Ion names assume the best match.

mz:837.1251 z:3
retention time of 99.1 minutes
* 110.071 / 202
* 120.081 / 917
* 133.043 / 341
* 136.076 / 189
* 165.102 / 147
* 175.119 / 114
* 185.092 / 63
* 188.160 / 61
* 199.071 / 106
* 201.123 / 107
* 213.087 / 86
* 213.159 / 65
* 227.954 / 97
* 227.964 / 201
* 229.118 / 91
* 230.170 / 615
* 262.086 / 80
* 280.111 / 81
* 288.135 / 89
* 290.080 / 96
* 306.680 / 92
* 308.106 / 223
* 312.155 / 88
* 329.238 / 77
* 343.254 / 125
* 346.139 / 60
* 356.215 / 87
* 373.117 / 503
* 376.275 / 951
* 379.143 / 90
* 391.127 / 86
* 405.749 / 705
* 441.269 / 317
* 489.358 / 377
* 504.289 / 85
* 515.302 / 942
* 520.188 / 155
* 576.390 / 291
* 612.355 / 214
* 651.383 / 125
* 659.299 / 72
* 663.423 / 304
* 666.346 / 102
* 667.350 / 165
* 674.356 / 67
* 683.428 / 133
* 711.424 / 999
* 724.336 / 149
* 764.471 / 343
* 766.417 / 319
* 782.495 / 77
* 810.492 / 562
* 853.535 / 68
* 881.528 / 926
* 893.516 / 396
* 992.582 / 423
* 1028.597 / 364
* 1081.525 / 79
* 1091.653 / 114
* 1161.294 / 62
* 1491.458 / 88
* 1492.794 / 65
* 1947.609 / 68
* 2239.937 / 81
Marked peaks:
m/z 376.28: y1
m/z 489.36: y2
m/z 576.39: y3
m/z 663.42: y4
m/z 764.47: y5
m/z 893.52: y6
m/z 992.58: y7
m/z 1091.65: y8
m/z 329.24: b1
m/z 515.30: b3
m/z 612.36: b4
m/z 711.42: b5
m/z 810.49: b6
m/z 881.53: b7
m/z 1028.60: b8
m/z 683.43: a5
m/z 782.50: a6
m/z 853.54: a7
m/z 185.09: internal DP-28
m/z 201.12: internal TV
m/z 213.09: internal DP
m/z 229.12: internal VE
m/z 262.09: internal C[Carbamidomethyl]E-28
m/z 280.11: internal FC[Carbamidomethyl]-28
m/z 290.08: internal C[Carbamidomethyl]E
m/z 308.11: internal FC[Carbamidomethyl]
m/z 312.16: internal DPV
m/z 373.12: internal C[Carbamidomethyl]ET-18
m/z 379.14: internal AFC[Carbamidomethyl]
m/z 391.13: internal C[Carbamidomethyl]ET
m/z 120.08: immonium F
m/z 133.04: immonium C(cam)
m/z 230.17: intact tag
Likeliest peptide: [TMT6plex]-VADPVVAFC[Carbamidomethyl]ETVVETSSLK[TMT6plex]
Reliability: 0.99
Modified residues: a TMT 6/10/11-plex tag on the N-terminus, carbamidomethylation on C9 and a TMT 6/10/11-plex tag on K19
Intensity explained: 72%
Backbone bonds with an ion: 15 of 18
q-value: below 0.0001
Protein match: 116 kDa U5 small nuclear ribonucleoprotein component (Dmel\CG4849, Q9VAX8)
Location: 658-676
Taxon: Drosophila melanogaster
Measured neutral mass: 2508.353 Da

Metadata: The material is from Drosophila melanogaster. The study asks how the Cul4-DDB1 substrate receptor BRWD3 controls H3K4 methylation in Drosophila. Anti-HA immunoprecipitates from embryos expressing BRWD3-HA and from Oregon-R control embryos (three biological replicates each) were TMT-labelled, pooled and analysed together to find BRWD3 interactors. The proteins underwent trypsin digestion. The instrument was Orbitrap Fusion, and the fragmentation method was HCD.